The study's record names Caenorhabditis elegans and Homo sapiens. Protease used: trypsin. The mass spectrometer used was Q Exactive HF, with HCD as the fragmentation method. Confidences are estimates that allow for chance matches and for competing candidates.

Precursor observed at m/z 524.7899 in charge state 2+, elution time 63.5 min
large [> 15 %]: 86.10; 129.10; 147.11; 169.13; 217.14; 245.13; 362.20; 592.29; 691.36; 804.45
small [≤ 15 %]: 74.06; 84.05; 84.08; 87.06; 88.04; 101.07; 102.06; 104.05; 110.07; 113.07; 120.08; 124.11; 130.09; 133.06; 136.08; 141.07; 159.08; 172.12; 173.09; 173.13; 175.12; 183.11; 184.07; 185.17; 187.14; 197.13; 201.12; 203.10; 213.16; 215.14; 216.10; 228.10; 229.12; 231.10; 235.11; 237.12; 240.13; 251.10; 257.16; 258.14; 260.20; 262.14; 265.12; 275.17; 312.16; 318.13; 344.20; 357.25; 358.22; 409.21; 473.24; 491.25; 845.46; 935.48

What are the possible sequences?
LMIVTESQK
ID confidence: almost certain, 99%

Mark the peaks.
74.06 (immonium T), 84.05 (immonium E-H2O), 84.08 (immonium K-NH3), 86.10 (immonium L/I), 101.07 (immonium Q), 102.06 (immonium E), 104.05 (immonium M), 129.10 (y1-H2O), 130.09 (y1-NH3), 147.11 (y1), 173.13 (int(VT-CO)), 183.11 (int(VT-H2O)), 185.17 (int(IV-CO)), 201.12 (int(VT)), 203.10 (int(TE-CO)), 213.16 (int(IV)), 216.10 (int(SQ)), 217.14 (a2), 231.10 (int(TE)), 237.12 (y4-H2O++), 245.13 (b2), 257.16 (y2-H2O), 258.14 (y2-NH3), 275.17 (y2), 318.13 (int(TES)), 344.20 (y3-H2O), 358.22 (b3), 362.20 (y3), 473.24 (y4-H2O), 491.25 (y4), 592.29 (y5), 691.36 (y6), 804.45 (y7), 935.48 (y8)

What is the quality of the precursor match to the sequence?
The deviation from the calculated m/z of 524.7890 is +1.7 ppm.

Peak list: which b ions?
b2 and b3.